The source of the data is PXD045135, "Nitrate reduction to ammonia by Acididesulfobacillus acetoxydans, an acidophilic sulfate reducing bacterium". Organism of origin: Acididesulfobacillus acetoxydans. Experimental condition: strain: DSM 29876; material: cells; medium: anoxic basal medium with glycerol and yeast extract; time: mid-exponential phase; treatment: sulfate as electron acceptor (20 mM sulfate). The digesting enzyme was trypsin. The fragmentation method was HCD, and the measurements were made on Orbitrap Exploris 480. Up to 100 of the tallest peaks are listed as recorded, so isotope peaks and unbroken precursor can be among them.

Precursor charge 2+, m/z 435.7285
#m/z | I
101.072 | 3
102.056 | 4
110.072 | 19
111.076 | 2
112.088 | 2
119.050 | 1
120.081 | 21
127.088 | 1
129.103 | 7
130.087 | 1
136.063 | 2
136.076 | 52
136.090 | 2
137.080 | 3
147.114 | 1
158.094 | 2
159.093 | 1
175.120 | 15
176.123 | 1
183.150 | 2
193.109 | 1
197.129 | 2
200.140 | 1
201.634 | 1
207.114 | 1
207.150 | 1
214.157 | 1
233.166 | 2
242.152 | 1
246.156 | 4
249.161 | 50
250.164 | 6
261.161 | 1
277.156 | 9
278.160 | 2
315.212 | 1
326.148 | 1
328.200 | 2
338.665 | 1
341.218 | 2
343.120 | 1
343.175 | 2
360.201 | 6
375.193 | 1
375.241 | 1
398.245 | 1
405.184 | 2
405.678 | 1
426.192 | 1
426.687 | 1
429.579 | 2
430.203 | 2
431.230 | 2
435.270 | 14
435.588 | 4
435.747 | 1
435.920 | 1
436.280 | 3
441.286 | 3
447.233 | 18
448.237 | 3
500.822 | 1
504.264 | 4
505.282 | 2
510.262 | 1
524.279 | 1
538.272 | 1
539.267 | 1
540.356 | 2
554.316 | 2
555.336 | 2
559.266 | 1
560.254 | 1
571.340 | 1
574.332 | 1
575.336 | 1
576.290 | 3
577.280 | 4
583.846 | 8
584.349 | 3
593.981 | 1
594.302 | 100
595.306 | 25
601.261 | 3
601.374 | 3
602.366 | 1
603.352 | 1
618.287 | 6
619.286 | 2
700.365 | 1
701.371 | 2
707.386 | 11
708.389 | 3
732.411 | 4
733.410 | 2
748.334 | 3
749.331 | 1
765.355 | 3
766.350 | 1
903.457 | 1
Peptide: YIFSGQR (high)
Chemical formula: C40H59N11O11; Monoisotopic mass: 869.4396 Da; Intensity explained: 67%; Backbone bonds with an ion: 5 of 6; Species: Acididesulfobacillus acetoxydans; Observed mass: 869.442 Da
Fragment matches:
175.120 y1
360.201 y3
447.233 y4
594.302 y5
707.386 y6
277.156 b2
158.094 y1-NH3
343.175 y3-NH3
430.203 y4-NH3
576.290 y5-H2O
577.280 y5-NH3
249.161 a2
233.166 internal IF-CO
261.161 internal IF
101.072 Q immonium
112.088 R-NH3 immonium
120.081 F immonium
136.076 Y immonium
137.080 Y immonium isotope
176.123 y1 isotope
250.164 a2 isotope
278.160 b2 isotope
448.237 y4 isotope
595.306 y5 isotope
708.389 y6 isotope
Likely interfering peptide: AKQIVFNEEAR/3 at m/z 435.57, with b2 200.140, y2 246.156, b3 328.200, b4 441.286, b5 540.356, y5 618.287, y6 765.355